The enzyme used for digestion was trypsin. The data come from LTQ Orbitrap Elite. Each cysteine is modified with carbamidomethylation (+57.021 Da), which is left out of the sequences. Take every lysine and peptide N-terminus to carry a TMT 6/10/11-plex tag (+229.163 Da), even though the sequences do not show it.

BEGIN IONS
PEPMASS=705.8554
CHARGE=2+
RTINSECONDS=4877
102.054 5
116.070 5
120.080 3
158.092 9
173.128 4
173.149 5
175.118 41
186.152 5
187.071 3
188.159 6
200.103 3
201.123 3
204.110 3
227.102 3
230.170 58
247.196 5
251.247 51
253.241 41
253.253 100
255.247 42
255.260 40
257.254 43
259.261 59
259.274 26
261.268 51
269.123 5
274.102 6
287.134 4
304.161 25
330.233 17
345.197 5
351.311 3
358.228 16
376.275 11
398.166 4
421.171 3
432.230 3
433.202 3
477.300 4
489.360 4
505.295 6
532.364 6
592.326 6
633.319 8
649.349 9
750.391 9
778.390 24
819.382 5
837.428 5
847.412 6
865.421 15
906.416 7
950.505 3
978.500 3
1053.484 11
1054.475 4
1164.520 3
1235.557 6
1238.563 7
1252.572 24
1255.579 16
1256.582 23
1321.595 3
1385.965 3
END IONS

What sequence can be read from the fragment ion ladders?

Neutral mass 1409.696 Da (precursor m/z 705.8554, 2+).

The y ladder begins at 19.018 (water plus a proton) and is read from the C-terminus:
y1 175.118: +156.100 = R
y2 304.161: +129.043 = E
y3 433.202: +129.041 = E
y5 633.319: +200.117 = perhaps L/I + S, or T + V (order unknown)
y? 819.382: +186.063 = perhaps W, or A + D, or E + G (order unknown)
y? 906.416: +87.034 = S
y? 1053.484: +147.068 = F
The last y ion falls 357.22 short of MH+, which corresponds to Q with the terminal +229.16

b series from the N-terminal end, starting value H+ (1.007):
b1 358.228: +357.221 = Q with the terminal +229.16
b2 505.295: +147.067 = F
b3 592.326: +87.031 = S
b4 649.349: +57.023 = G
b5 778.390: +129.041 = E
b6 865.421: +87.031 = S
b7 978.500: +113.079 = L/I
Gap between the last b ion and the whole peptide (MH+, less water): 414.19 = a gap, not read here

Peptide match QFSGESIEER; calc. mass 1409.699 Da. Caveat: nothing in these steps tells L from I.

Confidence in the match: 0.99
Labelled peaks: intact tag = 230.170 | y1 = 175.118 | y2 = 304.161 | b5 = 778.390 | a1 = 330.233 | b1 = 358.228 | b6 = 865.421 | y9 = 1053.484 | b4 = 649.349 | y1-NH3 = 158.092 | a5 = 750.391 | y5 = 633.319 | y8 = 906.416 | b2 = 505.295 | b6-H2O = 847.412 | b3 = 592.326 | int. SGE = 274.102 | y7 = 819.382 | a6 = 837.428 | imm. E = 102.054 | y2-NH3 = 287.134 | a2 = 477.300 | a7 = 950.505 | int. FSGE = 421.171 | b7 = 978.500 | imm. F = 120.080 | y3 = 433.202